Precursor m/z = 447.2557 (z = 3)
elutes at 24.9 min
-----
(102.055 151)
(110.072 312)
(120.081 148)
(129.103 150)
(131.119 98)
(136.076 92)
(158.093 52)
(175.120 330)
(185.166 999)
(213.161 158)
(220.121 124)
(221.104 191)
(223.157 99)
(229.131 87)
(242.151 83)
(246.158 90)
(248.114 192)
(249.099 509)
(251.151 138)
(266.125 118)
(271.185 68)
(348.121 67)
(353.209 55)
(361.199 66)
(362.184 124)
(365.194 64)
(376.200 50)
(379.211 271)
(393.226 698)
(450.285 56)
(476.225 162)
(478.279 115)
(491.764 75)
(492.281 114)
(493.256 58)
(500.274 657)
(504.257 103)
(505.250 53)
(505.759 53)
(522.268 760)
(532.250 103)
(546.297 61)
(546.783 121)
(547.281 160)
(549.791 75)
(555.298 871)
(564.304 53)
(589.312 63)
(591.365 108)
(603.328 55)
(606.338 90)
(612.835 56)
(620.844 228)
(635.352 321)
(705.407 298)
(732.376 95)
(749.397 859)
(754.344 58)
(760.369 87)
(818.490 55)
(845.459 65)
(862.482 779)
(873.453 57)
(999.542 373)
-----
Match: VIQHLNIEFAR [0.99]
Modifications: none
Error: +3.3 ppm
Share of listed intensity explained: 76%
Bond coverage: 10 of 10
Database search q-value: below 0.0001
Precursor neutral mass: 1338.745 Da
Order taken from the database: none
Fragment annotation: imm(E) 102.055 | imm(H) 110.072 | imm(F) 120.081 | y1-NH3 158.093 | y1 175.120 | a2 185.166 | b2 213.161 | HL-CO internal 223.157 | y2-NH3 229.131 | IQ internal 242.151 | y2 246.158 | HL internal 251.151 | QH internal 266.125 | b6++ 353.209 | HLN internal 365.194 | y3-NH3 376.200 | IQH internal 379.211 | y3 393.226 | a4 450.285 | b4 478.279 | y8-NH3++ 491.764 | QHLN internal 493.256 | y8++ 500.274 | y4-H2O 504.257 | y4 522.268 | y9-H2O++ 555.298 | y9++ 564.304 | b5 591.365 | y10++ 620.844 | y5 635.352 | b6 705.407 | y6-NH3 732.376 | y6 749.397 | b7 818.490 | y7-NH3 845.459 | y7 862.482 | y8 999.542

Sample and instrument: The sample material stems from Desulfofundulus sp. TPOSR. The sample: strain: TPOSR (DSM 110707); genome: GCF_011393055.1; material: cells; treatment: lactate (20 mM) as electron donor; time: mid-exponential phase. Enzyme used for proteolysis: trypsin. The instrument was Orbitrap Exploris 480, and the fragmentation method was HCD.